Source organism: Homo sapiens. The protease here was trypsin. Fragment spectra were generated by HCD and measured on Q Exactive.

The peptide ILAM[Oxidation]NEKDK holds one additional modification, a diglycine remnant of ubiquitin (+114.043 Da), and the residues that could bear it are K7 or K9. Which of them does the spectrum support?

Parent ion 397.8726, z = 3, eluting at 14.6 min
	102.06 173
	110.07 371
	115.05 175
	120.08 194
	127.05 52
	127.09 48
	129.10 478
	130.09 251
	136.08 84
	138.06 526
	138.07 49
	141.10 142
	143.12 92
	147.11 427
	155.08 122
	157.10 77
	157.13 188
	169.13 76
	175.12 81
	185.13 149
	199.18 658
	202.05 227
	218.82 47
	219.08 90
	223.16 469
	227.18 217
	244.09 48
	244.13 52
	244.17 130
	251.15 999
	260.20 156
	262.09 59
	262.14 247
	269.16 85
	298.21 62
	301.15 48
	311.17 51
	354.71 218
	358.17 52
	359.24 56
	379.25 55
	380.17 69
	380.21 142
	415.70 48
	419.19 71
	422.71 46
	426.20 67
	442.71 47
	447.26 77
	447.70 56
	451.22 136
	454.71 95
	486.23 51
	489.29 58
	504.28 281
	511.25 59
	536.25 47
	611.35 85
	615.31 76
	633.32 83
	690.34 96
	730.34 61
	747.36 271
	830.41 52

Judged by y1 at 147.11 and y2 at 262.14, the fit is to K7 and not to K9. Answer: K7 (ILAM[Oxidation]NEK[GG]DK).

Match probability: 0.99
Annotation: 147.11 y1 | 262.14 y2 | 504.28 y3 | 633.32 y4 | 747.36 y5 | 447.70 y6++ | 227.18 b2 | 298.21 b3 | 129.10 y1-H2O | 130.09 y1-NH3 | 244.13 y2-H2O | 615.31 y4-H2O | 730.34 y5-NH3 | 830.41 y6-CH4SO | 415.70 y6-CH4SO++ | 199.18 a2 | 486.23 internal-NEK[GG] | 102.06 immonium E